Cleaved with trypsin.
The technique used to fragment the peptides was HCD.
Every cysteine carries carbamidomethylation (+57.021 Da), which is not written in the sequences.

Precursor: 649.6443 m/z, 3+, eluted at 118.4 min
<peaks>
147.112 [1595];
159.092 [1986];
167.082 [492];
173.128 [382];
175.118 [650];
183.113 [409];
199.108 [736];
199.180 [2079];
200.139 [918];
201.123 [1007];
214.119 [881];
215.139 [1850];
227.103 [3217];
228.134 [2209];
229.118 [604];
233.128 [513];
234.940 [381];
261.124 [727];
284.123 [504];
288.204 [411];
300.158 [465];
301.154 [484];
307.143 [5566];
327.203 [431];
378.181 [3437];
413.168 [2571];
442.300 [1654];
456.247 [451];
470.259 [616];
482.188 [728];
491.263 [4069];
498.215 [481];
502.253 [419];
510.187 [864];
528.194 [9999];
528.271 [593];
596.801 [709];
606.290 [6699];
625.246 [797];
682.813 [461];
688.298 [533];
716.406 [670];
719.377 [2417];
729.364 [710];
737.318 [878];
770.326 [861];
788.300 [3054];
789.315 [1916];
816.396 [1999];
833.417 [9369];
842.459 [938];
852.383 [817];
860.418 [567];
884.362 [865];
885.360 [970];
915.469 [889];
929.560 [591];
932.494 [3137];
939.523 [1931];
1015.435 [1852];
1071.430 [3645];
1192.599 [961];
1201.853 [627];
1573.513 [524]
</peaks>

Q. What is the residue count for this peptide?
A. Peptide length = 18 residues.

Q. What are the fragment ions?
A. 147.11 (y1 +K) | 307.14 (y2 +C) | 378.18 (y3 +A) | 491.26 (y4 +L) | 606.29 (y5 +D) | 719.38 (y6 +L) | 833.42 (y7 +N) | 932.49 (y8 +V) | 1192.60 (y10 +PY) | 596.80 (y10++) | 228.13 (b3 +GGL) | 852.38 (b9) | 1015.44 (b10 +Y) | 816.40 (y7-NH3) | 915.47 (y8-NH3) | 737.32 (b8-H2O) | 200.14 (a3) | 199.11 (internal PE-CO) | 201.12 (internal LD-CO) | 214.12 (internal VN) | 227.10 (internal PE) | 229.12 (internal LD) | 233.13 (internal PY-CO) | 261.12 (internal PY) | 284.12 (internal PEG) | 300.16 (internal DLA) | 327.20 (internal VNL) | 413.17 (internal PEGE) | 456.25 (internal NLDL) | 528.19 (internal PEGED) | 625.25 (internal PEGEDP)

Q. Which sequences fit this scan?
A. GGLPEGEDPYVNLDLACK (confident, 99%)

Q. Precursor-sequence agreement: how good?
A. That is an error of +1.0 ppm, since the calculated m/z is 649.6437.